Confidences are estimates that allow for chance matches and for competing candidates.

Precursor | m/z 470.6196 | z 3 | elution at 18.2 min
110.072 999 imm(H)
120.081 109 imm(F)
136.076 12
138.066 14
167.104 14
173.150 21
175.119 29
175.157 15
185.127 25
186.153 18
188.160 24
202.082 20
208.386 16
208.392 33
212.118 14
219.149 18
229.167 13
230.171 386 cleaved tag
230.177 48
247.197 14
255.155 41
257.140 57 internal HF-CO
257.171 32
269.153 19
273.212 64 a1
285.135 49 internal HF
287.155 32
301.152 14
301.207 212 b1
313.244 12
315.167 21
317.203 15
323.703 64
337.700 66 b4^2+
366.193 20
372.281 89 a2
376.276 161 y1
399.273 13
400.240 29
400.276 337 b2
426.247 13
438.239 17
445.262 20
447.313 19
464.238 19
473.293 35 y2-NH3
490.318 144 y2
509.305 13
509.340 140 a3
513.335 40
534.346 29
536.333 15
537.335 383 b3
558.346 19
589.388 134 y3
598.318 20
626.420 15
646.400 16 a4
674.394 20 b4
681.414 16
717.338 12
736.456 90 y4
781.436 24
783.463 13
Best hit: (+229.16)-AVHHFVNK(+229.16)
Est. probability: 0.99
Could also be: none
Chemical formula: C60[13C]8H106N16[15N]2O14
Calculated monoisotopic mass: 1408.8345 Da
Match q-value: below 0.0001
Measured neutral mass: 1408.837 Da
Order not fixed by the main ion series: none

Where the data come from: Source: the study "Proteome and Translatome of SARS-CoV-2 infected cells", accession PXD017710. In terms of species, the sample is from Homo sapiens. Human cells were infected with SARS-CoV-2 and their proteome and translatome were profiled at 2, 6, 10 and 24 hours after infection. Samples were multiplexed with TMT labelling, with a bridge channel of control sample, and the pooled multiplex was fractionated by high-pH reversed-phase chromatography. Sample conditions: run type: fraction series; material: cells; fraction: 7. Protein cleavage by trypsin. Fragment spectra were generated by HCD and measured on Q Exactive HF.